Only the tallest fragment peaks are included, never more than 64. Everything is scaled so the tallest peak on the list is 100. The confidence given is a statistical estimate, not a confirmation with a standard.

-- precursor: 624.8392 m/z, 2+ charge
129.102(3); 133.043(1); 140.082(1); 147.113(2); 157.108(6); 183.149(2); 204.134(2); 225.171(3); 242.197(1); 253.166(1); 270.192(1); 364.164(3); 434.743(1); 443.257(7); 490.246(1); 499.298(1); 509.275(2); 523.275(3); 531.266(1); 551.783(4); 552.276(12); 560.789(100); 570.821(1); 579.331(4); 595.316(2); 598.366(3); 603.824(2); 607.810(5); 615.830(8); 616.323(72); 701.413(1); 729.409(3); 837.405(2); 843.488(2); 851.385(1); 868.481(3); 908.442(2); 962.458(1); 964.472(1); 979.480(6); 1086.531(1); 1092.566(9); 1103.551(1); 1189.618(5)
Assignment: RLAASVMRC[Carbamidomethyl]GK (near certain)
Chemical formula: C50H93N19O14S2
Theoretical neutral mass: 1247.6591 Da
Precursor mass error: +3.8 ppm
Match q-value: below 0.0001
Organism: Trichoplusia ni
Measured neutral mass: 1247.664 Da
Order taken from the database: none
Peak assignments: 147.113 (y1), 204.134 (y2), 364.164 (y3), 837.405 (y7), 908.442 (y8), 979.480 (y9), 490.246 (y9²⁺), 1092.566 (y10), 270.192 (b2), 499.298 (b5), 598.366 (b6), 729.409 (b7), 443.257 (b8²⁺), 523.275 (b9²⁺), 551.783 (b10²⁺), 129.102 (y1-H2O), 962.458 (y9-NH3), 253.166 (b2-NH3), 868.481 (b8-NH3), 434.743 (b8-NH3²⁺), 242.197 (a2), 701.413 (a7), 615.830 (parent-H2O²⁺), 616.323 (parent-NH3²⁺), 133.043 (Imm-C(cam))

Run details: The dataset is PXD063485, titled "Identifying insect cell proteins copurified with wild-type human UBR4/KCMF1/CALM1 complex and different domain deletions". The sample originates from Trichoplusia ni. The sample: strain: High Five cells; material: purified recombinant human UBR4/KCMF1/CALM1 complex with copurified insect proteins; extract: HisTrap affinity and size-exclusion purification. The enzyme used for digestion was trypsin. Spectra from Orbitrap Exploris 480, fragmentation method HCD.